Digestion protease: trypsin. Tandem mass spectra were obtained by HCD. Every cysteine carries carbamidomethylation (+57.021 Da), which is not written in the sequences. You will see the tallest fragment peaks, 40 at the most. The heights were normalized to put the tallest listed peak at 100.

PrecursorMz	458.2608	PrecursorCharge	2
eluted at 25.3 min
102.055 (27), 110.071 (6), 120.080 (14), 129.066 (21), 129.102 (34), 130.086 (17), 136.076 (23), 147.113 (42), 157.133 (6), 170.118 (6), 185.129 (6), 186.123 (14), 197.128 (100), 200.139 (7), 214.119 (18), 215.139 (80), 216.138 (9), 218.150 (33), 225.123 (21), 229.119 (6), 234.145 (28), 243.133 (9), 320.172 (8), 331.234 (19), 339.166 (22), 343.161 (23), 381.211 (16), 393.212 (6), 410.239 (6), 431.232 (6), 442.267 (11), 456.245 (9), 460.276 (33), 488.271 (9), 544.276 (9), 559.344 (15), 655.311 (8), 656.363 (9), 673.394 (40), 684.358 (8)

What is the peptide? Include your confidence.
EINVEIAK
Probability correct: 99%
Not ruled out: none close

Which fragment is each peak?
y1 = 147.113, y2 = 218.150, y3 = 331.234, y4 = 460.276, y5 = 559.344, y6 = 673.394, b2 = 243.133, b4 = 456.245, y1-H2O = 129.102, y1-NH3 = 130.086, y2-H2O = 200.139, y4-H2O = 442.267, y6-NH3 = 656.363, b2-H2O = 225.123, b3-H2O = 339.166, a1 = 102.055, a2 = 215.139, internal-IA-CO = 157.133, internal-IA = 185.129, internal-NV-CO = 186.123, internal-NV = 214.119, internal-VE = 229.119, internal-NVE = 343.161

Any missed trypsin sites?
No missed cleavages.